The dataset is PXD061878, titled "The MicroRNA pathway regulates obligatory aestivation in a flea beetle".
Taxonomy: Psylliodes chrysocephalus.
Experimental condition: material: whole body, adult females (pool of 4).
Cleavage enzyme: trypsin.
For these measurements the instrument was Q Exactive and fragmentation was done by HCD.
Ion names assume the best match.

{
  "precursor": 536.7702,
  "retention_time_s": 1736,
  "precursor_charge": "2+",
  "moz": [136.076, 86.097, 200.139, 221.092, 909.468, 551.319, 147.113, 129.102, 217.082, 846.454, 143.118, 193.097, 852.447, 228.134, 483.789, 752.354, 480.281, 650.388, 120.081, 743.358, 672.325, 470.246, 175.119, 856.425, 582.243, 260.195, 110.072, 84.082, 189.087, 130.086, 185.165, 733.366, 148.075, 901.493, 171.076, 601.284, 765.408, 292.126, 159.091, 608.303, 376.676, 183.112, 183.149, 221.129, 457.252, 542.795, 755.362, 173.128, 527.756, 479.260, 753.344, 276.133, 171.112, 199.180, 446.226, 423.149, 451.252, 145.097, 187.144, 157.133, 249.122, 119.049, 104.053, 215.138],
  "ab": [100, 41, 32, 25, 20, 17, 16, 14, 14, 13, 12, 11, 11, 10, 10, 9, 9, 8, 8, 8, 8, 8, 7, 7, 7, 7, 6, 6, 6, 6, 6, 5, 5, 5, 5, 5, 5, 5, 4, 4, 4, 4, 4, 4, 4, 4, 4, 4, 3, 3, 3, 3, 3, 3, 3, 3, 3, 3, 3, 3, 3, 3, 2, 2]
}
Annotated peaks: 84.08 is Imm-K-NH3 | 86.10 is Imm-L/I | 129.10 is y1-H2O | 130.09 is y1-NH3 | 136.08 is Imm-Y | 143.12 is int(VA-CO) | 147.11 is y1 | 171.11 is int(VA) | 193.10 is a2 | 221.09 is b2 | 228.13 is int(VAG) | 260.20 is y2 | 423.15 is b4 | 480.28 is y4 | 551.32 is y5 | 650.39 is y6 | 765.41 is y7 | 852.45 is y8 | 909.47 is y9
Leading candidate: YGSDVAGYIK
Confidence: near certain, 99%
Error: +2.0 ppm
Share of listed intensity explained: 56%
Backbone bonds with an ion: 8 of 9
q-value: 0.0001
Precursor neutral mass: 1071.526 Da